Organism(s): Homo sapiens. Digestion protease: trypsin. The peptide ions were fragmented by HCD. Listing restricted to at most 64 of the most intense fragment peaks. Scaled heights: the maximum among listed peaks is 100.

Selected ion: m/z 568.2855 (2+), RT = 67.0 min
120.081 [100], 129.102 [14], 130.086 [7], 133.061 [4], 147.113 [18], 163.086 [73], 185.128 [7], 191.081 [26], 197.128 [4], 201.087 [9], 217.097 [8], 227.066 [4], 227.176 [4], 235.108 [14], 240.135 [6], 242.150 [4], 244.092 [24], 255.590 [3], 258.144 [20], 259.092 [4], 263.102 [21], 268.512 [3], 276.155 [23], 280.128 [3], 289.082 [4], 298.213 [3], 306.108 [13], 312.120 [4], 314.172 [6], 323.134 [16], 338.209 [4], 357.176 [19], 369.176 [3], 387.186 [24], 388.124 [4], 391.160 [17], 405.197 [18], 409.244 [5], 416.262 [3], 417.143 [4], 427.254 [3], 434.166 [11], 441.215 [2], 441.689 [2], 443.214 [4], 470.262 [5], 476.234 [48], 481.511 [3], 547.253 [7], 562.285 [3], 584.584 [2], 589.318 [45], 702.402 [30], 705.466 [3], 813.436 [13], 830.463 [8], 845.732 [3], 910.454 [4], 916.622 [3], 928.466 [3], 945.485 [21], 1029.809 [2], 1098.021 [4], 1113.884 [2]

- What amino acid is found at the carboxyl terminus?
  Lysine [K].

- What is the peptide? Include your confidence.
  (+43.01)-FDQLLAEEK, high, 99%

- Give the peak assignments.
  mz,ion
120.081,imm. F
129.102,y1-H2O
130.086,y1-NH3
147.113,y1
163.086,a1
185.128,internal LA
191.081,b1
201.087,internal AE
227.176,internal LL
242.150,internal QL
244.092,internal DQ
258.144,y2-H2O
259.092,internal EE
276.155,y2
298.213,internal LLA
306.108,b2
314.172,internal LAE
357.176,internal DQL
387.186,y3-H2O
405.197,y3
417.143,b3-NH3
427.254,internal LLAE
434.166,b3
443.214,internal LAEE
470.262,internal DQLL
476.234,y4
547.253,b4
589.318,y5
702.402,y6
813.436,y7-NH3
830.463,y7
928.466,y8-NH3
945.485,y8